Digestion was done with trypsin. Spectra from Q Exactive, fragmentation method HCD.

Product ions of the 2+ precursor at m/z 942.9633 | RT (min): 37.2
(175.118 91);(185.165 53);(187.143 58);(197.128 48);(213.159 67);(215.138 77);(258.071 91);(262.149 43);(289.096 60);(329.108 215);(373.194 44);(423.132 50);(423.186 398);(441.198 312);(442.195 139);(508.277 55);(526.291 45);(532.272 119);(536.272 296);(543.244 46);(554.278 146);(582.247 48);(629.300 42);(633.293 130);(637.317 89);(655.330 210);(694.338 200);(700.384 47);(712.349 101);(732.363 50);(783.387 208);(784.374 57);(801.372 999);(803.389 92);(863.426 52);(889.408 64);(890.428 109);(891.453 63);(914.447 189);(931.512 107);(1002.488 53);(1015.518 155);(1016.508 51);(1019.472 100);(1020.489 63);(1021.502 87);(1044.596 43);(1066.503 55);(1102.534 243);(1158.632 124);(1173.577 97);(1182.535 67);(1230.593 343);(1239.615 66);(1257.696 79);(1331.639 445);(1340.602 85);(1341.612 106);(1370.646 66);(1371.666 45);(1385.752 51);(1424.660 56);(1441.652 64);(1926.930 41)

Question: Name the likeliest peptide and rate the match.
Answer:
- [Gln->pyro-Glu]-QDITITGASTLPGDEVER | near certain, 99%

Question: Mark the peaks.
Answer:
mz,ion
175.118,y1
532.272,y4
801.372,y7
914.447,y8
1102.534,y10
1173.577,y11
1230.593,y12
1331.639,y13
441.198,b4
554.278,b5
655.330,b6
712.349,b7
783.387,b8
423.186,b4-H2O
536.272,b5-H2O
637.317,b6-H2O
694.338,b7-H2O
187.143,int IT-CO
197.128,int IT-H2O
215.138,int IT

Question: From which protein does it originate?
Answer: Stromal 70 kDa heat shock-related protein, chloroplastic (LOC104225008, A0A1U7W8V2, Nicotiana sylvestris), residues 557 to 574; it is shared, with other genes numbering 2.

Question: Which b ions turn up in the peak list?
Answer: b4, b5, b6, b7 and b8.

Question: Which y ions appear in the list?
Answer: y1, y4, y7, y8, y10, y11, y12 and y13.